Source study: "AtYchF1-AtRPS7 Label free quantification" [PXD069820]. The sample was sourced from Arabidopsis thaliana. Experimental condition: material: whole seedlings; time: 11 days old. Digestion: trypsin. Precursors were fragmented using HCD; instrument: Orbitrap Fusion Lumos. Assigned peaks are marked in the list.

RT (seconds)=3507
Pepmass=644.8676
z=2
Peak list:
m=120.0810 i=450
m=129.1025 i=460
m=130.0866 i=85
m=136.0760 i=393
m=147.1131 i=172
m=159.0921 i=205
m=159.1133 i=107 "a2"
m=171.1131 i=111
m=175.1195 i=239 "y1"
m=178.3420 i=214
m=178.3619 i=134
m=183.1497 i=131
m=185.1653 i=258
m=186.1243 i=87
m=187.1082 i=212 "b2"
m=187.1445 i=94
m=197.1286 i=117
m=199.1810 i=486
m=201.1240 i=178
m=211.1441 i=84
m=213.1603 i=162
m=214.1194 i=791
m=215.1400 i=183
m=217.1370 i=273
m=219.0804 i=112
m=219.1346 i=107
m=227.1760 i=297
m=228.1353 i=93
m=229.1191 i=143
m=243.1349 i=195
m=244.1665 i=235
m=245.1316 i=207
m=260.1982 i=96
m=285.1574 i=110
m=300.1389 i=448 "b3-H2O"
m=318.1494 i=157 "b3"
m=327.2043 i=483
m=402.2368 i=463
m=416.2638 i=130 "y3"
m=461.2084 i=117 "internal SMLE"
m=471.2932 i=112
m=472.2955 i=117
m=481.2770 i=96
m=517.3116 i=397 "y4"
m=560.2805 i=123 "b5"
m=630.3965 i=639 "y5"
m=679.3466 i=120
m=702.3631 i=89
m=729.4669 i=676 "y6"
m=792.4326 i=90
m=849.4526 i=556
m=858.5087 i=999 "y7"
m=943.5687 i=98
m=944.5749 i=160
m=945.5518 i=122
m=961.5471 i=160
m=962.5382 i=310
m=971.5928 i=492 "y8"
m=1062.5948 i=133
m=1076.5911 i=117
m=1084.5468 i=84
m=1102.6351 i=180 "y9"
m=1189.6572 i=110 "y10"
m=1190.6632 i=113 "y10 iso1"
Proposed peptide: VSMLEVITQLR
Match probability: 0.99
Competing matches: none
Formula: C56H101N15O17S
Error: -1.1 ppm
Matched intensity: 34%
Cleavages seen: 9 of 10
Protein's organism: Arabidopsis thaliana